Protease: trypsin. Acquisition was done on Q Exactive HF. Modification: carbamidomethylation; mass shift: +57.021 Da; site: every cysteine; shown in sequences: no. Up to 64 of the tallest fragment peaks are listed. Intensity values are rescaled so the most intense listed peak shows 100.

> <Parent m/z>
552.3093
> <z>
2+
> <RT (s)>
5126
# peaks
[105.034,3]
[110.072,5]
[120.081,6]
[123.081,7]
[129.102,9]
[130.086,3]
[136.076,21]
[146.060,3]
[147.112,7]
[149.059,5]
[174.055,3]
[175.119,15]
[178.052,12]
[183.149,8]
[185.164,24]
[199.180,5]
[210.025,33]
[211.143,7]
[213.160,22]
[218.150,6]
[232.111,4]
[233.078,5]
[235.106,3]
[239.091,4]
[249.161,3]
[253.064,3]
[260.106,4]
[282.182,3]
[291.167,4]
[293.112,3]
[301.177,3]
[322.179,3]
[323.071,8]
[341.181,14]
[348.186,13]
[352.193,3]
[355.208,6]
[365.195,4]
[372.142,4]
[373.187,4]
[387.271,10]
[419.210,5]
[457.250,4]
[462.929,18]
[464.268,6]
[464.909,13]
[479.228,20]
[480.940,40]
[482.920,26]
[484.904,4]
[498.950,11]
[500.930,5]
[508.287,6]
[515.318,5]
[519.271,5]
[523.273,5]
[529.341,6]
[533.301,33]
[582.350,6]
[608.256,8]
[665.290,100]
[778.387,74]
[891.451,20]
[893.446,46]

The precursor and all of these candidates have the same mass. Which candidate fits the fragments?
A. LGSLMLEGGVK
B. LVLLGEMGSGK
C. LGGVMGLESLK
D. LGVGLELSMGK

Best fit: B

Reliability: secure
Matched peaks: 129.102 = y1-H2O, 130.086 = y1-NH3, 147.112 = y1, 185.164 = a2, 213.160 = b2, 291.167 = y3, 348.186 = y4, 479.228 = y5, 665.290 = y7, 891.451 = y9